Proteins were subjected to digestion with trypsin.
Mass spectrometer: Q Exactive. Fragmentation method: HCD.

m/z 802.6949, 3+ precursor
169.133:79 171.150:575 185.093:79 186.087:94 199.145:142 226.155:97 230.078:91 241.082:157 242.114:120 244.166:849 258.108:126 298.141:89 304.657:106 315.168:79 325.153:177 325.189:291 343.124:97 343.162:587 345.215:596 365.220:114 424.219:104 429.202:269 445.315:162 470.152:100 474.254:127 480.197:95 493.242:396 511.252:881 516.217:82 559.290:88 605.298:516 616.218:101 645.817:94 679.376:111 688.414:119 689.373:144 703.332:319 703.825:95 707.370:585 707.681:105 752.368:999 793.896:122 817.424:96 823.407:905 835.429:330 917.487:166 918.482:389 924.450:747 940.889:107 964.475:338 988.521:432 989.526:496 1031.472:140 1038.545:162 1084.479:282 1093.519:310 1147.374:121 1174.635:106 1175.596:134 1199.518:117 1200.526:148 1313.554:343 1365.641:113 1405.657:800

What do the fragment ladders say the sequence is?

The 3+ precursor at m/z 802.6949 corresponds to a neutral mass of 2405.063 Da.

From the C-terminus, the y series, with water plus one proton (19.018) as its origin:
y2 244.166: +225.148 = a gap that could be K + P
y3 345.215: +101.049 = T
y4 474.254: +129.039 = E
y5 605.298: +131.044 = M
y6 752.368: +147.070 = F
y7 823.407: +71.039 = A
y8 924.450: +101.043 = T
y9 1084.479: +160.029 = C(+57.02)
y10 1199.518: +115.039 = D
y11 1313.554: +114.036 = N
Step from the last y ion to MH+: 1092.52 = a gap, not read here

b ladder (N-terminus first), start = proton (1.007):
b2 185.093: +184.086 = a gap that could be P + S
b3 242.114: +57.021 = G
b4 343.162: +101.048 = T
b6 511.252: +168.090 = a gap that could be A + P
b8 707.370: +196.118 = a gap that could be P + V
b9 835.429: +128.059 = Q
b10 964.475: +129.046 = E
b11 1093.519: +129.044 = E

Partial sequence: [184.086 Da]GT[168.090 Da][196.118 Da]QEENDC[Carbamidomethyl]TAFMET[225.148 Da].

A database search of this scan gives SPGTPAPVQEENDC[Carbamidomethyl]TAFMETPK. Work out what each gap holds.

SP accounts for the 184.086 gap (calc. 184.085).
PA accounts for the 168.090 gap (calc. 168.090).
PV accounts for the 196.118 gap (calc. 196.121).
PK accounts for the 225.148 gap (calc. 225.148).
The peptide's calculated mass is 2405.052 Da.

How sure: almost certain
Identified fragments:
* 752.368 = y6
* 823.407 = y7
* 511.252 = b6
* 244.166 = y2
* 924.450 = y8
* 345.215 = y3
* 343.162 = b4
* 707.370 = b8
* 605.298 = y5
* 493.242 = b6-H2O
* 1313.554 = y11
* 964.475 = b10
* 835.429 = b9
* 1093.519 = b11
* 325.189 = int PVQ
* 1084.479 = y9
* 325.153 = b4-H2O
* 1200.526 = y10 isotope
* 474.254 = y4
* 258.108 = int QE
* 242.114 = b3
* 1199.518 = y10
* 365.220 = int PAPV
* 679.376 = a8
* 424.219 = int PGTPA
* 226.155 = y2-H2O
* 817.424 = b9-H2O
* 230.078 = int ND
* 185.093 = b2
* 315.168 = a4